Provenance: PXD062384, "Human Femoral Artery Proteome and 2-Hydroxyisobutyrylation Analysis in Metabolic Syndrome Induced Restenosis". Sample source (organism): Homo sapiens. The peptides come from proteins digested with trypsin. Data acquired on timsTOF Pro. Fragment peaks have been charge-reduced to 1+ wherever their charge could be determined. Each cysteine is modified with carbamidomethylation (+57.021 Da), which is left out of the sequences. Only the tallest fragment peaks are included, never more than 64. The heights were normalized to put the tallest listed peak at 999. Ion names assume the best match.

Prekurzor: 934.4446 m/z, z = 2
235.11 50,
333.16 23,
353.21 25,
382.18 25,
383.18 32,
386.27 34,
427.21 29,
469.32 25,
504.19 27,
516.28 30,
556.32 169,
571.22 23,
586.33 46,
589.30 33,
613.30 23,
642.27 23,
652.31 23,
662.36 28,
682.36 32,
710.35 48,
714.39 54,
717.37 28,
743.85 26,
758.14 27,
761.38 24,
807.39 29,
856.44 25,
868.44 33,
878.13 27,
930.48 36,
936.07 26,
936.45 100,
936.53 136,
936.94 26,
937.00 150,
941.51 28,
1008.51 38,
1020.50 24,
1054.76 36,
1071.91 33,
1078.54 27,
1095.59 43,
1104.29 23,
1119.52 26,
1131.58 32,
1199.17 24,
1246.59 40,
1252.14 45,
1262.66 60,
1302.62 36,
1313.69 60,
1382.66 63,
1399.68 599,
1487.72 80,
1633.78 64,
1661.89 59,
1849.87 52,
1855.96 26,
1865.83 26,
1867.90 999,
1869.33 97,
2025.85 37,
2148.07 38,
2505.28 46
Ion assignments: 235.11 [b2] | 382.18 [b3] | 556.32 [y6] | 743.85 [y14++] | 856.44 [y8] | 1302.62 [y12] | 1382.66 [y13-NH3] | 1399.68 [y13] | 1633.78 [y15]
Peptide call: SFFSPPEGYYHPLGGGR
Chance of being right: 0.90
PTMs: none | Monoisotopic mass: 1866.8689 Da | Mass error: +3.1 ppm | Matched intensity: 25% | Backbone bonds with an ion: 6 of 16 | Stretches of unproven order: S1-F2, P6-Y9, Y10-H11, P12-R17